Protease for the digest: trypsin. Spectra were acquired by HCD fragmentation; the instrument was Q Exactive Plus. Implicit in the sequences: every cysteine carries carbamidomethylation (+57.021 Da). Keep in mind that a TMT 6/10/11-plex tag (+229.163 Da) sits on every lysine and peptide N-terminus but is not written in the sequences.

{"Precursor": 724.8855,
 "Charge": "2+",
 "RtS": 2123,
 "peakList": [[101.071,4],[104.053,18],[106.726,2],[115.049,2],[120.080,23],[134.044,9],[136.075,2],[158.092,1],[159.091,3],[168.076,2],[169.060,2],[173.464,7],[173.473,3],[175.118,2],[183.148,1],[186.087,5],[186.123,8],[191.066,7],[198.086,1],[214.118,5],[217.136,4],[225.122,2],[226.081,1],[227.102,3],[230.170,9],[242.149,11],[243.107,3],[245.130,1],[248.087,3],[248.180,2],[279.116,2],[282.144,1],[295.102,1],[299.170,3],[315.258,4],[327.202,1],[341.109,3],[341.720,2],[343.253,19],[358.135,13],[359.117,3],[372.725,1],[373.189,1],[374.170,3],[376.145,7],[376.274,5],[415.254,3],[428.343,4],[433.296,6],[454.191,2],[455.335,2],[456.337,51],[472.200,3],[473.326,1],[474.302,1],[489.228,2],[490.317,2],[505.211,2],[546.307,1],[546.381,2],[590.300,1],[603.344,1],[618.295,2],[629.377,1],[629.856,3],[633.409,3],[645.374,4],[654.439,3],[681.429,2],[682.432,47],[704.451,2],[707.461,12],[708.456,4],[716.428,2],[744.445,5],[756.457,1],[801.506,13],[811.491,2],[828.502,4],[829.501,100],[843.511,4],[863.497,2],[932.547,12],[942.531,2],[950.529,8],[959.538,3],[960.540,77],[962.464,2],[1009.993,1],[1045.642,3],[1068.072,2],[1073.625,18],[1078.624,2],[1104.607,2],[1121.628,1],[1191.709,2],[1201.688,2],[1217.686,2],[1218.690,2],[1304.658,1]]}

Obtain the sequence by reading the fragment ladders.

The neutral mass of the precursor (m/z 724.8855, 2+) is 1447.756 Da.

y ions in order from the C-terminus, measured from water plus a proton (19.018):
y1 134.044: +115.026 = D
y2 191.066: +57.022 = G
y3 248.087: +57.021 = G
y4 376.145: +128.058 = Q
y5 489.228: +113.083 = L/I
Whole peptide (MH+) minus the last y ion: 959.54 = a gap of unknown composition

Reading from the N-terminal end, the b series starts at a proton (1.007):
b1 343.253: +342.246 = L/I with the terminal +229.16
b2 456.337: +113.084 = L/I
b4 682.432: +226.095 = a gap that fits E + P (order open)
b5 829.501: +147.069 = F
b6 960.540: +131.039 = M
b7 1073.625: +113.085 = L/I
b8 1201.688: +128.063 = Q
Delta (MH+ - H2O - last b): 229.07 = a gap that fits D + N (order open)

Putting the steps together: LL<gap 226.095>FMLQGGD. This is not a full sequence. Leu and Ile weigh the same, so both are written L.

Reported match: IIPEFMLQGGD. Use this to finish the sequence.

226.095 Da is PE, whose residues add up to 226.095.
The whole peptide comes to 1447.758 Da, against 1447.756 measured.

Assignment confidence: almost certain
What each peak is: {"134.04": "y1+", "191.07": "y2+", "248.09": "y3+", "376.15": "y4+", "489.23": "y5+", "343.25": "b1+", "456.34": "b2+", "682.43": "b4+", "829.50": "b5+", "960.54": "b6+", "1073.63": "b7+", "1201.69": "b8+", "358.14": "y4-H2O+", "359.12": "y4-NH3+", "472.20": "y5-NH3+", "811.49": "b5-H2O+", "942.53": "b6-H2O+", "315.26": "a1+", "428.34": "a2+", "654.44": "a4+", "801.51": "a5+", "932.55": "a6+", "115.05": "int GG", "158.09": "int QG-CO", "186.09": "int QG", "217.14": "int ML-CO", "227.10": "int PE", "242.15": "int LQ", "243.11": "int QGG", "245.13": "int ML", "279.12": "int FM", "299.17": "int LQG", "373.19": "int MLQ", "374.17": "int PEF", "505.21": "int PEFM", "618.30": "int PEFML", "101.07": "immonium Q", "104.05": "immonium M", "120.08": "immonium F", "230.17": "intact tag"}